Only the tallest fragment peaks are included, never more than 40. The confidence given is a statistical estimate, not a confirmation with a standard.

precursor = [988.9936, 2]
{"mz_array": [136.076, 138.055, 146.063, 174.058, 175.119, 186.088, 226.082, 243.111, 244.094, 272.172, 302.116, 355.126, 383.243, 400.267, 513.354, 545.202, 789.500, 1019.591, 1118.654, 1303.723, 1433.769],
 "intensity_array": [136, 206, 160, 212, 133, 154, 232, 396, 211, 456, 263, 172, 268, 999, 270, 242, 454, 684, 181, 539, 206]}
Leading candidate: (ac)-MQNEEGQVTELYIPRK
ID confidence: very strong
Not ruled out: none found
Calculated monoisotopic mass: 1975.9673 Da
Share of listed intensity explained: 82%
Bond coverage: 9 of 15
Protein match: Small ribosomal subunit protein eS21y (RPS21C, Q3E902)
Position in protein: 1-16
Organism: Arabidopsis thaliana
Fragment matches: 136.076 -> Imm-Y, 146.063 -> a1, 174.058 -> b1, 186.088 -> GQ internal, 226.082 -> NE-H2O internal, 243.111 -> QN internal, 244.094 -> NE internal, 302.116 -> b2, 383.243 -> y3-NH3, 400.267 -> y3, 513.354 -> y4, 545.202 -> b4, 789.500 -> y6, 1019.591 -> y8, 1118.654 -> y9, 1303.723 -> y11

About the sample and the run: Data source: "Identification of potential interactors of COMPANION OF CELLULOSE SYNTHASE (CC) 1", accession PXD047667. The analysed material came from Arabidopsis thaliana. Recorded for this sample: material: seedlings; time: 10 days growth; medium: liquid half-strength Murashige and Skoog with 1% sucrose; extract: microsomal fraction, anti-GFP immunoprecipitation. Digestion protease: trypsin. Fragmentation: HCD; instrument: Q Exactive HF.